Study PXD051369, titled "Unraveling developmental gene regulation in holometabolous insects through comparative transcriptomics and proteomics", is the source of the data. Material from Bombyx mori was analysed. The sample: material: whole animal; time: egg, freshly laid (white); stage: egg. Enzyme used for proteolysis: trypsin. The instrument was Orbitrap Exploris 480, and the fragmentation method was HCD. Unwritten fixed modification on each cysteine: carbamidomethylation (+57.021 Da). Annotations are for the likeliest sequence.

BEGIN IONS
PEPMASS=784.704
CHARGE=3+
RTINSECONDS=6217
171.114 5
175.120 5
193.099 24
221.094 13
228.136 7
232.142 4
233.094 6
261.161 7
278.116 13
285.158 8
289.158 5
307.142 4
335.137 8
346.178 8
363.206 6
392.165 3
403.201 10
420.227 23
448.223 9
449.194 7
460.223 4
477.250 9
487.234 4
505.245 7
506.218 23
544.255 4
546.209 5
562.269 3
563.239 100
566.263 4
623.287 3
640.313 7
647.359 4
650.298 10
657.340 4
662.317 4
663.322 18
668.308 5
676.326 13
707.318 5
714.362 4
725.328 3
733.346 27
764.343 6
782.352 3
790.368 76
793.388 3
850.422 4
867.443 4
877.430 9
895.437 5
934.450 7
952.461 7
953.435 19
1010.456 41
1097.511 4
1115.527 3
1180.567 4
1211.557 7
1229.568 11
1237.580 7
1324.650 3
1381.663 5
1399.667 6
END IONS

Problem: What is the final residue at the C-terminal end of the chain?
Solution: It is arginine (R).

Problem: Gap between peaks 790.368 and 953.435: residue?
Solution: The residue mass of tyrosine (Y) is 163.063, which matches the gap of 163.067.

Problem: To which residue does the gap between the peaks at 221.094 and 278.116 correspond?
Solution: The interval measures 57.022 and matches glycine (G), residue mass 57.021.

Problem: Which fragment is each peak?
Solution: int GL (171.11); y1 (175.12); a2 (193.10); b2 (221.09); int GGL (228.14); y2 (232.14); b3 (278.12); int GGLG (285.16); a4 (307.14); b4 (335.14); a5 (420.23); b5 (448.22); y4 (449.19); a6 (477.25); b6-H2O (487.23); b6 (505.25); y5 (506.22); y6-NH3 (546.21); y12²⁺ (562.27); y6 (563.24); a7 (640.31); b7-H2O (650.30); b7 (668.31); y7 (676.33); b8-H2O (707.32); b8 (725.33); y8 (733.35); b9-H2O (764.34); b9 (782.35); y9 (790.37); a10 (867.44); b10-H2O (877.43); b10 (895.44); b11-H2O (934.45); b11 (952.46); y10 (953.44); y11 (1010.46); b12-H2O (1097.51); b12 (1115.53); y13 (1180.57); b14-H2O (1211.56); b14 (1229.57); y14 (1237.58); b15-H2O (1324.65); b16-H2O (1381.66); b16 (1399.67)

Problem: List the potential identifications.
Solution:
#1 GYGGLGYGGLGYGGLGYGGLGGGCGR (99%)